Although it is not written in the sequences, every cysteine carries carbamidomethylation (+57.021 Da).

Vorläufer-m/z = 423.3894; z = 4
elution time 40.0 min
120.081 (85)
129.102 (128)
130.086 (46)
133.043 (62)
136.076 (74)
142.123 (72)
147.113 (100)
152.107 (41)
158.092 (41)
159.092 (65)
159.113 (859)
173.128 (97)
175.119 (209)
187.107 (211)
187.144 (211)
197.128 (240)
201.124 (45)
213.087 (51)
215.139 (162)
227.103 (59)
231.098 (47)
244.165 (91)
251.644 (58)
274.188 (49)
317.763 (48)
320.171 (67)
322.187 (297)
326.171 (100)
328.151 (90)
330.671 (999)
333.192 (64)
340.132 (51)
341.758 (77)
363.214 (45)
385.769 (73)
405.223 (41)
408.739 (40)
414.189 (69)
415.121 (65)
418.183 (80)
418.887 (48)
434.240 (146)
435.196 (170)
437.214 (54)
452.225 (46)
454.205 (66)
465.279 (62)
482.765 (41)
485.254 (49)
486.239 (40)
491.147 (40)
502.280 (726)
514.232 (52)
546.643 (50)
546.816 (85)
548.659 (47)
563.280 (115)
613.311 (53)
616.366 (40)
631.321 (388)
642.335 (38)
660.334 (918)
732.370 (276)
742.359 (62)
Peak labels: y_1 (175.119), y_2 (322.187), y_3 (437.214), y_7++ (491.147), y_8++ (548.659), b_2 (320.171), b_3 (435.196), y_1-NH3 (158.092), precursor-H2O++++ (418.887), imm F (120.081), imm C(cam) (133.043), imm Y (136.076)
Candidate peptides:
- RYDCDCDCADFR + a calcium ion in place of two protons (+37.947 Da) (site open): about even
Observed mass: 1689.528 Da

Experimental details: The sample was obtained from Mus musculus. Frozen retinas ground in liquid nitrogen, lysed in SDC buffer, reduced with TCEP, alkylated with chloroacetamide, digested with Lys-C and trypsin, desalted on C18; label-free DDA LC-MS/MS on Q Exactive, MaxQuant/MaxLFQ quantification. Experimental condition: material: retina; genotype: Pde6b rd10 homozygous; health: retinitis pigmentosa model; time: postnatal day 38; setting: dark rearing to postnatal day 28, then cyclic light rearing for 9 days; sex: female. enzyme=trypsin. Data were collected with HCD fragmentation on Q Exactive.